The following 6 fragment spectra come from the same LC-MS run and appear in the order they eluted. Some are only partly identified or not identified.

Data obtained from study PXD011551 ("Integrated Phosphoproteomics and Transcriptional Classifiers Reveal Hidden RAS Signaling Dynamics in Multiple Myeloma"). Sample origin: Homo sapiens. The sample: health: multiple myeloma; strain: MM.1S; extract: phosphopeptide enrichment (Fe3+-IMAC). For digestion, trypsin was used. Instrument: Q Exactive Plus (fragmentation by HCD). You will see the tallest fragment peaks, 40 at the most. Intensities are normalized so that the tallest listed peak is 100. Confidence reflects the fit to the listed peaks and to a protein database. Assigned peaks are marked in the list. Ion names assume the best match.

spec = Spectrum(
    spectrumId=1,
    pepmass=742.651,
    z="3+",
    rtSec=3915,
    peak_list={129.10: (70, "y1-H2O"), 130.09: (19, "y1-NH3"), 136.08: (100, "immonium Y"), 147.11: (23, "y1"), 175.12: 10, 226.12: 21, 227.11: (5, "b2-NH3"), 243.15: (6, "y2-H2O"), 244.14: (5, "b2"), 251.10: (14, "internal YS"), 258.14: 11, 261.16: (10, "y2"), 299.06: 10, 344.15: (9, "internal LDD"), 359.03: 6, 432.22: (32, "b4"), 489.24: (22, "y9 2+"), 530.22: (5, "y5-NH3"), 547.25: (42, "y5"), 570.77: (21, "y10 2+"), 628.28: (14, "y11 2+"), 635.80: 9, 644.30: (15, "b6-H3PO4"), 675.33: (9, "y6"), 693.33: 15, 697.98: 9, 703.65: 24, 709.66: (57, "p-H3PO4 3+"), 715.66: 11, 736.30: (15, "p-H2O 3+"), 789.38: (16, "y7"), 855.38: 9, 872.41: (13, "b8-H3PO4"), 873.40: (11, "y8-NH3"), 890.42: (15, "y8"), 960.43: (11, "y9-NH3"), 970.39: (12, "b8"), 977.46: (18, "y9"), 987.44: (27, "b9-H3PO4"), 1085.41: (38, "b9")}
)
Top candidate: SRSTT[Phospho]ELDDYSTNKN[Deamidated]GNNK picked at isotope +1
Confidence: 70%
Competing matches: SRSTT[Phospho]ELDDYSTNKNGN[Deamidated]NK picked at isotope +1 - 15%
From protein: LIM domain only protein 7 (LMO7, Q8WWI1)
Species: Homo sapiens

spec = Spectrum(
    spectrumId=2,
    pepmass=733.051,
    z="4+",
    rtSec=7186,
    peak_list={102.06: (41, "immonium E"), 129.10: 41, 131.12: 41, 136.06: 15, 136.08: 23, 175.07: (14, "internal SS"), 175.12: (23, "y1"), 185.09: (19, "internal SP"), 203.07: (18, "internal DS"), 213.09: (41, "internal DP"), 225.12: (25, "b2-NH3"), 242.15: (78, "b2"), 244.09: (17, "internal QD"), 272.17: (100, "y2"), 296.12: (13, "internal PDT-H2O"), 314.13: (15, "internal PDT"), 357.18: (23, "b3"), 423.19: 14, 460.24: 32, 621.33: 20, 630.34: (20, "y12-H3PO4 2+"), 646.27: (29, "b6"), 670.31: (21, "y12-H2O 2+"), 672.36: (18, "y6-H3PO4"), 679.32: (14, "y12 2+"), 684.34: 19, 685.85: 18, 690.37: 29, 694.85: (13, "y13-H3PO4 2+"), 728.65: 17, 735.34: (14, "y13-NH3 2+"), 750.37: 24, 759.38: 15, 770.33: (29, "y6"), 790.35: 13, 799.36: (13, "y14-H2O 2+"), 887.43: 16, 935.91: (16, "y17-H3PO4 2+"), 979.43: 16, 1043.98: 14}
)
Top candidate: LQDSSDPDTGS[Phospho]EEEGSSRLSPPHS[Phospho]PR picked at isotope +2
Confidence: 55%
Competing matches: LQDSSDPDTGS[Phospho]EEEGSSRLS[Phospho]PPHSPR picked at isotope +2 - 5%; LQDSSDPDTGSEEEGSSRLS[Phospho]PPHS[Phospho]PR picked at isotope +2 - 5%

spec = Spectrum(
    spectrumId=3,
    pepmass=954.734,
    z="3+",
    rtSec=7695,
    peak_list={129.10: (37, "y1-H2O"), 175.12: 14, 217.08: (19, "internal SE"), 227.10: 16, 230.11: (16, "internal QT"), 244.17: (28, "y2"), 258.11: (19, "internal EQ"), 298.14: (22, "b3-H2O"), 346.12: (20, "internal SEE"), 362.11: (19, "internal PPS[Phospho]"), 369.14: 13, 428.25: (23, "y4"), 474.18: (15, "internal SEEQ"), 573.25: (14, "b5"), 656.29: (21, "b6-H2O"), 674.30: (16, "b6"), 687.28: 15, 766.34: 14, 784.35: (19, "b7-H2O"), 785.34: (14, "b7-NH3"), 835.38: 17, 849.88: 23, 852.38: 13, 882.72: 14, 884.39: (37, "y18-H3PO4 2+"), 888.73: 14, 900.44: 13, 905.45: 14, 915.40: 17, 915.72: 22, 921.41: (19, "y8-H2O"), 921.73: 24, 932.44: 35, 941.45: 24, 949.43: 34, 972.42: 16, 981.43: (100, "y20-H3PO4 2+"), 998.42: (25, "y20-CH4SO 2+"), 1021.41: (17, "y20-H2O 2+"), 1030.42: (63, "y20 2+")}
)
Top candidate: VSEEQTQPPS[Phospho]PAGAGM[Oxidation]STAMGRS[Phospho]PSPK picked at isotope +1
Confidence: 40%
Competing matches: VSEEQTQPPS[Phospho]PAGAGMSTAM[Oxidation]GRS[Phospho]PSPK picked at isotope +1 - 35%; VSEEQTQPPS[Phospho]PAGAGMS[Phospho]TAM[Oxidation]GRSPSPK picked at isotope +1 - 5%

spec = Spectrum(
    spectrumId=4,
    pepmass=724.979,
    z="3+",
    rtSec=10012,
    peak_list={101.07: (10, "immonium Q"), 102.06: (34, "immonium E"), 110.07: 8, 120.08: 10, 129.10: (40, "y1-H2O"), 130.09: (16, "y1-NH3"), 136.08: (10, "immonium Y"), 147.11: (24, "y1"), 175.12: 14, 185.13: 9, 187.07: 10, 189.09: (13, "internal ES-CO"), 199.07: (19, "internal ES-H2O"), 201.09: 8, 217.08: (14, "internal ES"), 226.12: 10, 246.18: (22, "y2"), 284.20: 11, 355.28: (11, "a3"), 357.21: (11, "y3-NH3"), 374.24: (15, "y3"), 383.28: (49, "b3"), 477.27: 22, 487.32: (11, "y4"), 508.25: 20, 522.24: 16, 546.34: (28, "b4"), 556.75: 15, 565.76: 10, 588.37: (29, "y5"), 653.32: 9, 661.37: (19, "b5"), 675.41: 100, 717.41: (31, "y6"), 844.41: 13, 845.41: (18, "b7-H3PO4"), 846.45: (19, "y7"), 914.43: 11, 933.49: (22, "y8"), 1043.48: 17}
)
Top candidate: RIIYDS[Phospho]DS[Phospho]ESEETLQVK picked at isotope +1
Confidence: 95%
Modified residues: phosphorylation on S6 and phosphorylation on S8
Calculated monoisotopic mass: 2170.9072 Da
From protein: Replication factor C subunit 1 (RFC1, P35251)
Species: Homo sapiens

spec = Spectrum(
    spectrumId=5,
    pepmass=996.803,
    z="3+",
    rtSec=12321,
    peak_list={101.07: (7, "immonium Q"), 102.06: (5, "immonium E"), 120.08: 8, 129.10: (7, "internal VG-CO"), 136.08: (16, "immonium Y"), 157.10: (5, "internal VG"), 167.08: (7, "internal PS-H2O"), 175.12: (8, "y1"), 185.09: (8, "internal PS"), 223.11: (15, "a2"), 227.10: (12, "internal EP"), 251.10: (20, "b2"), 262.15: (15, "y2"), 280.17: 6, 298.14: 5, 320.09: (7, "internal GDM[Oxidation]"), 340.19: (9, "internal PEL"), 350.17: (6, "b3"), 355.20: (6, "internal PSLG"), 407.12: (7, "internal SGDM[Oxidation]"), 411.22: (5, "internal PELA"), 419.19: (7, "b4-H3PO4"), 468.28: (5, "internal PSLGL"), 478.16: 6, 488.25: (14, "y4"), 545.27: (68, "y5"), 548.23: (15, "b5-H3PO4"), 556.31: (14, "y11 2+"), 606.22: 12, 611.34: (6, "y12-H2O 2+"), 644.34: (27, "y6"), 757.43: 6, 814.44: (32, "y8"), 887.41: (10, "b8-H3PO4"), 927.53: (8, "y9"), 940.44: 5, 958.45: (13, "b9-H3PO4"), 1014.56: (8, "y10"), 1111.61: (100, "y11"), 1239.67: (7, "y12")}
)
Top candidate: SYVS[Phospho]EPELATLSGDM[Oxidation]AQPSLGLVGPESR picked at isotope +2
Confidence: 85%
Competing matches: SYVSEPELATLS[Phospho]GDM[Oxidation]AQPSLGLVGPESR picked at isotope +2 - 10%
Modified residues: phosphorylation on S4 and oxidation on M15
Calculated monoisotopic mass: 2985.3678 Da
From protein: Pleckstrin homology domain-containing family A member 7 (PLEKHA7, Q6IQ23)
Species: Homo sapiens

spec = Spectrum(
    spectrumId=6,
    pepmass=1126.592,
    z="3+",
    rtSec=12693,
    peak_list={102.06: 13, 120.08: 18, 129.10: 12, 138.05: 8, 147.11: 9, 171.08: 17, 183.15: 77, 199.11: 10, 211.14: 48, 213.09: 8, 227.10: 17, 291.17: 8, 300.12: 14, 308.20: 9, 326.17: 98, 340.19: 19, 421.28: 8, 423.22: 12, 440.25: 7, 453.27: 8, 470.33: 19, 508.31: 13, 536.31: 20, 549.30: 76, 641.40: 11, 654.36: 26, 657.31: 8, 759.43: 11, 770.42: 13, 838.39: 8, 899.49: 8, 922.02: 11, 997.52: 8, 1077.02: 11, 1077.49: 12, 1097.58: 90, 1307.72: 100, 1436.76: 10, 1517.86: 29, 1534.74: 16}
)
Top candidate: none found